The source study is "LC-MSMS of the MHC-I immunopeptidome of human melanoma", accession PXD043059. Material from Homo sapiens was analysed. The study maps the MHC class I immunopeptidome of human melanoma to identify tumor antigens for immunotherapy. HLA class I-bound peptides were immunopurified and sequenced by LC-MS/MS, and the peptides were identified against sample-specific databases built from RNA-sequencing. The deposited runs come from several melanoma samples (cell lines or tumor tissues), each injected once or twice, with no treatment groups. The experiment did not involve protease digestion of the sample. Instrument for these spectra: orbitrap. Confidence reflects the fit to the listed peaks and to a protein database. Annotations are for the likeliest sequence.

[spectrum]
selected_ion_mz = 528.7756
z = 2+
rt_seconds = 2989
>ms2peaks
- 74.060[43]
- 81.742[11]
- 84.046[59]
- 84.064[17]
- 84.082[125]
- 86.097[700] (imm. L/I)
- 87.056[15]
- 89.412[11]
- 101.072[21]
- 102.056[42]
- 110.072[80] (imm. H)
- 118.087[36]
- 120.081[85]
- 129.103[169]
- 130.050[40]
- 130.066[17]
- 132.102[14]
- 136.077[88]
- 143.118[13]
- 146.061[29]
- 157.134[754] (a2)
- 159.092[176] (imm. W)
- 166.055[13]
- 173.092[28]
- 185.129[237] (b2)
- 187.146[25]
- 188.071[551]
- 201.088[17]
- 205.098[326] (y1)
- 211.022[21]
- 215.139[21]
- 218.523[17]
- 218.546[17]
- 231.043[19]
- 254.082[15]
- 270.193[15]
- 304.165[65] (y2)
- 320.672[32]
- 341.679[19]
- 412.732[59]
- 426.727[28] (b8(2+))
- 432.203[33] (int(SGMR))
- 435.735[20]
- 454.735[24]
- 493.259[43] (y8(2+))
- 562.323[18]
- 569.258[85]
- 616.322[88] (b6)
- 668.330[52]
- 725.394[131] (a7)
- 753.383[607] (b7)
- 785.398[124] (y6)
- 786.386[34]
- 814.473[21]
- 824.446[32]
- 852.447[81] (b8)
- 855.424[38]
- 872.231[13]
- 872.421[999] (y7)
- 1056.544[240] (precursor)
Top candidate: ALSGMRHVW
Est. probability: 99%
PTMs: none | Theoretical neutral mass: 1055.5335 Da | Intensity explained: 70% | Bond coverage: 6 of 8 | Species: Homo sapiens | Precursor neutral mass: 1055.537 Da